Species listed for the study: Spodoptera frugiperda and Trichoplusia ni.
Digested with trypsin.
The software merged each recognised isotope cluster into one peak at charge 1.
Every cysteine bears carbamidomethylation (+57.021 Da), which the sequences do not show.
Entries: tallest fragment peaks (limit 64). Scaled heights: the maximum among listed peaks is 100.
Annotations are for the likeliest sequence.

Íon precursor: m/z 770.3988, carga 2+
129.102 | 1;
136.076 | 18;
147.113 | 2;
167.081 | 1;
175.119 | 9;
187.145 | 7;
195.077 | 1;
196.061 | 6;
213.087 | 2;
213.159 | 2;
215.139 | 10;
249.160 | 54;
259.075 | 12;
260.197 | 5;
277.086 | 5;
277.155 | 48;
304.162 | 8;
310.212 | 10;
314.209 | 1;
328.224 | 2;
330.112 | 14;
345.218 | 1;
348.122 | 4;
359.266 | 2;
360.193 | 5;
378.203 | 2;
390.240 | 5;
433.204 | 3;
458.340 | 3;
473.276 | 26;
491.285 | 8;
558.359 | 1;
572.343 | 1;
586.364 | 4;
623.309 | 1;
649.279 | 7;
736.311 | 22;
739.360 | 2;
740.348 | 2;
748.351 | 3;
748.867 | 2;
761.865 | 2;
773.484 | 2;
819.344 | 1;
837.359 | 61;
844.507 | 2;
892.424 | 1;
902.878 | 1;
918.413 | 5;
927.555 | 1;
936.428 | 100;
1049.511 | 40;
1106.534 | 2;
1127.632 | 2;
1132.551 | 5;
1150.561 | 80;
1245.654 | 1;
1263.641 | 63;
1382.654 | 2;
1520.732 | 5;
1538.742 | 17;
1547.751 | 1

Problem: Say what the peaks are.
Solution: 175.12: y1 | 304.16: y2 | 433.20: y3 | 649.28: y5 | 736.31: y6 | 837.36: y7 | 936.43: y8 | 1049.51: y9 | 1150.56: y10 | 1263.64: y11 | 277.16: b2 | 390.24: b3 | 491.29: b4 | 819.34: y7-18 | 918.41: y8-18 | 1132.55: y10-18 | 473.28: b4-18 | 586.36: b5-18 | 249.16: a2 | 187.15: IT-28 internal | 213.16: IV internal | 215.14: IT internal | 310.21: IIT-18 internal | 314.21: TIV internal | 328.22: IIT internal | 136.08: imm. Y

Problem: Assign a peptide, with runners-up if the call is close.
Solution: YIITIVTSSEEER
Posterior probability: 0.99

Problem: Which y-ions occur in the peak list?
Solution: y1, y2, y3, y5, y6, y7, y8, y9, y10 and y11.

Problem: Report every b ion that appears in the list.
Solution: b2, b3 and b4.

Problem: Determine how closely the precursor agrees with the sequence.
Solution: Calculation gives m/z 770.3987, hence an error of +0.2 ppm.